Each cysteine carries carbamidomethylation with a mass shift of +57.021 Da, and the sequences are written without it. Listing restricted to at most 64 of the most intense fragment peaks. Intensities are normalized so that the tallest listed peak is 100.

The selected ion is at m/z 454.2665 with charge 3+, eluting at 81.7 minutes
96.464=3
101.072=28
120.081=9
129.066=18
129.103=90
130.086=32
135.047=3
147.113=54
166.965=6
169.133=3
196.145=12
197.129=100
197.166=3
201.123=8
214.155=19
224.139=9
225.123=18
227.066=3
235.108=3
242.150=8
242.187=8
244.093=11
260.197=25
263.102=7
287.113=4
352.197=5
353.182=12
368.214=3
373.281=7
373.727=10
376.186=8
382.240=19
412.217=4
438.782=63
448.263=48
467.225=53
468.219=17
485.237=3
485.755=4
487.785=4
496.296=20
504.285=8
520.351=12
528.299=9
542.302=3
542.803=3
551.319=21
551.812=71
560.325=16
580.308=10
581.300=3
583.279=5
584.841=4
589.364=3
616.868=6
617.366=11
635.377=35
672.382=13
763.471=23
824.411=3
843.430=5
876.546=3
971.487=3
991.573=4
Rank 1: QIQDIKDFLLK (confidence 99%)
Mods: none | Formula: C63H105N15O18 | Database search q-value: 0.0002 | Precursor neutral mass: 1359.778 Da | Order not shown by the fragments: none
Peak annotations:
96.464=3 = ?
101.072=28 = a(1)
120.081=9 = F immonium
129.066=18 = ?
129.103=90 = y(1)-H2O
130.086=32 = y(1)-NH3
135.047=3 = ?
147.113=54 = y(1)
166.965=6 = ?
169.133=3 = ?
196.145=12 = ?
197.129=100 = ?
197.166=3 = ?
201.123=8 = ?
214.155=19 = a(2)
224.139=9 = b(2)-H2O
225.123=18 = b(2)-NH3
227.066=3 = ?
235.108=3 = DF-CO internal
242.150=8 = b(2)
242.187=8 = y(2)-H2O
244.093=11 = QD internal
260.197=25 = y(2)
263.102=7 = DF internal
287.113=4 = ?
352.197=5 = b(3)-H2O
353.182=12 = b(3)-NH3
368.214=3 = ?
373.281=7 = y(3)
373.727=10 = y(6)-NH3++
376.186=8 = DFL internal
382.240=19 = y(6)++
412.217=4 = b(7)-H2O++
438.782=63 = y(7)++
448.263=48 = parent-H2O+++
467.225=53 = b(4)-H2O
468.219=17 = ?
485.237=3 = b(4)
485.755=4 = b(8)-H2O++
487.785=4 = y(8)-NH3++
496.296=20 = y(8)++
504.285=8 = IKDF internal
520.351=12 = y(4)
528.299=9 = ?
542.302=3 = ?
542.803=3 = ?
551.319=21 = y(9)-H2O++
551.812=71 = y(9)-NH3++
560.325=16 = y(9)++
580.308=10 = b(5)-H2O
581.300=3 = ?
583.279=5 = ?
584.841=4 = ?
589.364=3 = ?
616.868=6 = y(10)++
617.366=11 = y(5)-H2O
635.377=35 = y(5)
672.382=13 = ?
763.471=23 = y(6)
824.411=3 = b(7)-NH3
843.430=5 = ?
876.546=3 = ?
971.487=3 = b(8)-NH3
991.573=4 = ?

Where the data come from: The study's record names Caenorhabditis briggsae and Pristionchus pacificus. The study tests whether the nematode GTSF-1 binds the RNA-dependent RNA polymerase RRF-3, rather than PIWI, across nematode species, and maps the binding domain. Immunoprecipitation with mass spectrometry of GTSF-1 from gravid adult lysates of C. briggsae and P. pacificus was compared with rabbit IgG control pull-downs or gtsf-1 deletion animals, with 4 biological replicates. Sample conditions: material: whole animals (gravid adults); genotype: wild type; treatment: IgG control (rabbit IgG); time: adult; extract: immunoprecipitation. Protease: trypsin. MS/MS on Q Exactive Plus, fragmentation by HCD.